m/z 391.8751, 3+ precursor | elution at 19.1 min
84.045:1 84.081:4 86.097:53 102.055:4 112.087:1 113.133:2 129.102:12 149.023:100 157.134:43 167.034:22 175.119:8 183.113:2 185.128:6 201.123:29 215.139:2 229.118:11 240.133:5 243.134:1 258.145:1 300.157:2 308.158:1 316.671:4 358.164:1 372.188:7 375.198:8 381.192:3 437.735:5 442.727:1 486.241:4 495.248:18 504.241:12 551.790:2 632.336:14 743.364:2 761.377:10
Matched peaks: 175.119 (y(1)+ +R) | 375.198 (y(3)+ +AE) | 504.241 (y(4)+ +E) | 632.336 (y(5)+ +K) | 316.671 (y(5)++) | 761.377 (y(6)+ +E) | 381.192 (y(6)++) | 437.735 (y(7)++ +L) | 495.248 (y(8)++ +D) | 551.790 (y(9)++ +I) | 185.128 (b(2)+ +AI) | 300.157 (b(3)+ +D) | 308.158 (y(5)-NH3++) | 743.364 (y(6)-H2O+) | 372.188 (y(6)-H2O++) | 486.241 (y(8)-H2O++) | 157.134 (a(2)+) | 201.123 (ID-CO internal) | 215.139 (LE-CO internal) | 229.118 (ID internal) | 240.133 (EK-H2O internal) | 243.134 (LE internal) | 258.145 (EK internal) | 84.045 (Imm-E-H2O) | 84.081 (Imm-K-NH3) | 86.097 (Imm-L/I) | 102.055 (Imm-E) | 112.087 (Imm-R-NH3)
Best match: AIDLEKEAER
Match probability: 99%
Other contenders: none in contention
Monoisotopic mass: 1172.6037 Da; Precursor error: -0.2 ppm; Intensity explained: 65%; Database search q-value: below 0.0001; Protein: DNA-directed RNA polymerase subunit beta' (rpoC, Q9AAU1); Location: 193-202; Species: Caulobacter vibrioides; Neutral mass: 1172.603 Da

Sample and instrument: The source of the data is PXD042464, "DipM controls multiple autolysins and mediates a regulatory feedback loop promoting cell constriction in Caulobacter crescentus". Sample organism: Caulobacter vibrioides. Conditions of this sample: strain: NA1000 derivative; material: cells; extract: anti-FLAG co-immunoprecipitation after formaldehyde crosslinking. Proteolytic enzyme: trypsin. Acquisition details: instrument Q Exactive Plus, fragmentation HCD.